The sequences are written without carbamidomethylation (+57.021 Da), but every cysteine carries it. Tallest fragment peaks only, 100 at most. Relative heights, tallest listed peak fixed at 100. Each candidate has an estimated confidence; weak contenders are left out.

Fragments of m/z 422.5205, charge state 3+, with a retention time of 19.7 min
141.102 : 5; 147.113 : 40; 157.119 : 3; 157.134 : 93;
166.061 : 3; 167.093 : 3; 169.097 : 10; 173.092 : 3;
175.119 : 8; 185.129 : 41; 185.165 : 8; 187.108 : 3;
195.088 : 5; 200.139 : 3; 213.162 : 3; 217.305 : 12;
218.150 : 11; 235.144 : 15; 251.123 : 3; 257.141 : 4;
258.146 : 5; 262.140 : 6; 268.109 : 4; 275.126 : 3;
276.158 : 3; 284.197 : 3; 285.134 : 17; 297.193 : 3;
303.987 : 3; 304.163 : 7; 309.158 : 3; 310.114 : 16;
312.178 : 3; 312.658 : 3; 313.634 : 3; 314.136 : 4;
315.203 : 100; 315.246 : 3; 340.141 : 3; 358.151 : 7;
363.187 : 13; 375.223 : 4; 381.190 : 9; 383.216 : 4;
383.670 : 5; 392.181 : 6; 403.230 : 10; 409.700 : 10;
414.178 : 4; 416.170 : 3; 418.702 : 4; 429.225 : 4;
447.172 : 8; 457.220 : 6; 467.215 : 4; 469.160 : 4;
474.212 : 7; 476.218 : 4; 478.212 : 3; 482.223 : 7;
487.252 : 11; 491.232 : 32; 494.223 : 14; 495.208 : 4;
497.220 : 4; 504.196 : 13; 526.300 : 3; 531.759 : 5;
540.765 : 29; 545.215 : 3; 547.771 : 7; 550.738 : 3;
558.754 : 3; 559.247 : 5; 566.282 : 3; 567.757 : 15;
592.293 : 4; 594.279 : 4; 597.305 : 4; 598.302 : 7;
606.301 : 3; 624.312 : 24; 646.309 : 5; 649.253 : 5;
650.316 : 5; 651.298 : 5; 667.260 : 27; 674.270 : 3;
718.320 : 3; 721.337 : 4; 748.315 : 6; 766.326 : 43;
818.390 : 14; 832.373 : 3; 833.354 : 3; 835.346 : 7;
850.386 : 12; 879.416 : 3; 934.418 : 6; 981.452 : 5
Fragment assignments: 147.113 y1, 262.140 y2, 363.187 y3, 592.293 y5, 721.337 y6, 850.386 y7, 494.223 y8(2+), 567.757 y9(2+), 416.170 b3, 545.215 b4, 674.270 b5, 173.092 y3-H2O(2+), 832.373 y7-H2O, 833.354 y7-NH3, 558.754 y9-H2O(2+), 559.247 y9-NH3(2+), 251.123 a2
Likeliest peptide: MFHEETQTDK
Est. probability: 0.99
Molecular formula: C53H80N14O20S
Calculated mass: 1264.5394 Da
Precursor mass error: +0.2 ppm
Explained intensity: 14%
Bonds covered: 8 of 9
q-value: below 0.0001
Protein: C-1-tetrahydrofolate synthase, cytoplasmic (MTHFD1, A4FUD0)
Location: 464-473
Taxon: Bos taurus
Measured neutral mass: 1264.540 Da
Residues whose order the peaks leave open: T6-Q7

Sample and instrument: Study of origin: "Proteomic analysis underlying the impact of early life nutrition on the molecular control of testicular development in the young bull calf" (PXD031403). This sample is of Bos taurus origin. Sample details: material: testes parenchyma. Peptides were produced with trypsin as the protease. Spectra from Q Exactive, fragmentation method HCD.